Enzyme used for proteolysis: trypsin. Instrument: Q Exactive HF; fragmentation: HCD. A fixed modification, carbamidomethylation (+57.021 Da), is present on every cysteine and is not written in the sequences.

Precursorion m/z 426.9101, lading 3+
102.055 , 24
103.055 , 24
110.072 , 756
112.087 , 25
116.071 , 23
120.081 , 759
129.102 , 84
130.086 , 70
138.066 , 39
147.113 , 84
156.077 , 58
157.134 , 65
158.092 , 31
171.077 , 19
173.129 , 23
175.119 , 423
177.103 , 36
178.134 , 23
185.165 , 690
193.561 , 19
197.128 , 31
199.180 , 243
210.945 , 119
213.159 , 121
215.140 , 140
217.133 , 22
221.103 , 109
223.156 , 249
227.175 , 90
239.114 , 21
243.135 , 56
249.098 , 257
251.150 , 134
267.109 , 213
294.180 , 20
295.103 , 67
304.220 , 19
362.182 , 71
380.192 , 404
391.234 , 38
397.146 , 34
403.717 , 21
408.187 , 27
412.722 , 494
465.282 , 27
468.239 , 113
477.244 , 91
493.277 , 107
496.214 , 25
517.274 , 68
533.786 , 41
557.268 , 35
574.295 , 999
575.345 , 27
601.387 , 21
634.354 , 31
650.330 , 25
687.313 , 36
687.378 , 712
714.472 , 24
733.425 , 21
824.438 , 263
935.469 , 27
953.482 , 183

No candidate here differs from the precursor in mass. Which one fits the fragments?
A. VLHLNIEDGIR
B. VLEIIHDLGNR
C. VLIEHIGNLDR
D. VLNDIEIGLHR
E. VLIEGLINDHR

Best fit: C
How many b and y ions match? 3 for A, 6 for B, 10 for C, 3 for D and 7 for E.

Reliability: firm
Ion assignments: immonium E 102.055 | immonium H 110.072 | immonium R-NH3 112.087 | y1-NH3 158.092 | y1 175.119 | a2 185.165 | internal LI-CO 199.180 | b2 213.159 | internal IE-CO 215.140 | internal HI-CO 223.156 | internal LI 227.175 | internal EH-CO 239.114 | internal IE 243.135 | internal EH-H2O 249.098 | internal HI 251.150 | internal EH 267.109 | internal IEH-H2O 362.182 | internal IEH 380.192 | y7-H2O++ 403.717 | y7++ 412.722 | y8-H2O++ 468.239 | y8++ 477.244 | internal LIEH 493.277 | y4 517.274 | y9++ 533.786 | y5-NH3 557.268 | y5 574.295 | y6 687.378 | y7 824.438 | y8-H2O 935.469 | y8 953.482